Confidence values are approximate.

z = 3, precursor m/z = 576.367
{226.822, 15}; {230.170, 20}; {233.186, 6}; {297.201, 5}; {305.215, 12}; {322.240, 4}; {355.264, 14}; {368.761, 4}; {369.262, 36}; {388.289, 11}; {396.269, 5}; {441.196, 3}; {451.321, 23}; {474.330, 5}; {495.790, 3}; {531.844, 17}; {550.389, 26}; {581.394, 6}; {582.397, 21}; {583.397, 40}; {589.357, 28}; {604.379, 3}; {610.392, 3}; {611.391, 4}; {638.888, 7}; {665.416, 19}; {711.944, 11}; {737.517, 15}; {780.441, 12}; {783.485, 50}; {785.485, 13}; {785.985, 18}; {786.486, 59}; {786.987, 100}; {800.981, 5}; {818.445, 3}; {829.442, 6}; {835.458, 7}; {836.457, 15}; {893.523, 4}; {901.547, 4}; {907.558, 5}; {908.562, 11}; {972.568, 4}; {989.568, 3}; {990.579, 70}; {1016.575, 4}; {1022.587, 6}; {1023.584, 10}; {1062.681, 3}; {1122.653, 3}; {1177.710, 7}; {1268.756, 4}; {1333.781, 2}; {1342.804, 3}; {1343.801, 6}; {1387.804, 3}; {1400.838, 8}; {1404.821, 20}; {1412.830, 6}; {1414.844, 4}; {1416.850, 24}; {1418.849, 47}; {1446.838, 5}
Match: [+304.2071]-K[+304.2071]PLDDVK[+304.2071]
Posterior probability: 99%
Monoisotopic mass: 1726.0811 Da; Matched intensity: 32%; Neutral mass: 1726.079 Da
Interpreted peaks:
{226.822, 15} [?]; {230.170, 20} [?]; {233.186, 6} [?]; {297.201, 5} [?]; {305.215, 12} [cleaved tag]; {322.240, 4} [?]; {355.264, 14} [?]; {368.761, 4} [?]; {369.262, 36} [b1 2+]; {388.289, 11} [?]; {396.269, 5} [?]; {441.196, 3} [int(PLDD)]; {451.321, 23} [y1]; {474.330, 5} [b3 2+]; {495.790, 3} [y6 2+]; {531.844, 17} [b4 2+]; {550.389, 26} [y2]; {581.394, 6} [?]; {582.397, 21} [?]; {583.397, 40} [?]; {589.357, 28} [b5 2+]; {604.379, 3} [?]; {610.392, 3} [?]; {611.391, 4} [?]; {638.888, 7} [b6 2+]; {665.416, 19} [y3]; {711.944, 11} [?]; {737.517, 15} [b1]; {780.441, 12} [y4]; {783.485, 50} [?]; {785.485, 13} [?]; {785.985, 18} [?]; {786.486, 59} [?]; {786.987, 100} [?]; {800.981, 5} [?]; {818.445, 3} [?]; {829.442, 6} [?]; {835.458, 7} [?]; {836.457, 15} [?]; {893.523, 4} [y5]; {901.547, 4} [?]; {907.558, 5} [?]; {908.562, 11} [?]; {972.568, 4} [y6-H2O]; {989.568, 3} [?]; {990.579, 70} [y6]; {1016.575, 4} [?]; {1022.587, 6} [?]; {1023.584, 10} [?]; {1062.681, 3} [b4]; {1122.653, 3} [?]; {1177.710, 7} [b5]; {1268.756, 4} [?]; {1333.781, 2} [?]; {1342.804, 3} [?]; {1343.801, 6} [?]; {1387.804, 3} [?]; {1400.838, 8} [?]; {1404.821, 20} [?]; {1412.830, 6} [?]; {1414.844, 4} [?]; {1416.850, 24} [?]; {1418.849, 47} [?]; {1446.838, 5} [?]

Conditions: The digesting enzyme was trypsin. The data come from Orbitrap Fusion Lumos.